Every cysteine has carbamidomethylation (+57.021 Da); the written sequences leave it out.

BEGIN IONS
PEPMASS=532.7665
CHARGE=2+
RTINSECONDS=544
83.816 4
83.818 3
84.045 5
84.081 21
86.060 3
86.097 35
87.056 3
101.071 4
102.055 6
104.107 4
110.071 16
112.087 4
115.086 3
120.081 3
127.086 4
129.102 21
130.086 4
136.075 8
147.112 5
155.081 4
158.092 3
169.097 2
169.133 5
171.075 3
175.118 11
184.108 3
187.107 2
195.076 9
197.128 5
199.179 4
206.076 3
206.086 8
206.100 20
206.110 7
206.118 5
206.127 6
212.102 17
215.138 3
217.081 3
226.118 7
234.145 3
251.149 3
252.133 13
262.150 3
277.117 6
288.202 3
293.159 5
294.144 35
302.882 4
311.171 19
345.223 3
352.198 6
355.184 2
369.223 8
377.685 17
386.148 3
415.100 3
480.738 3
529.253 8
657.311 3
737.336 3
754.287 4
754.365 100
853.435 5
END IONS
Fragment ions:
mz,ion
84.045,immonium Q-17
87.056,a1
101.071,immonium Q
112.087,immonium R-17
158.092,y1-17
169.133,internal PV-28
175.118,y1
184.108,a2
195.076,b2-17
197.128,internal PV
212.102,b2
226.118,internal PQ
293.159,b3-18
294.144,b3-17
311.171,b3
352.198,y3-17
369.223,y3
377.685,y6^2+
386.148,internal PQC
529.253,y4
657.311,y5
737.336,y6-17
754.365,y6
853.435,y7
Top candidate: NPVPQCPPR
Estimated confidence: very high, 99%
PTMs: only the fixed ones | Monoisotopic mass: 1063.5233 Da | Error: -4.6 ppm

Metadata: Source species: Mus musculus. Recorded for this sample: genotype: wild type; treatment: anti-MCCA antibody pull-down. Proteins were digested with trypsin. Instrument = Q Exactive; fragmentation = HCD.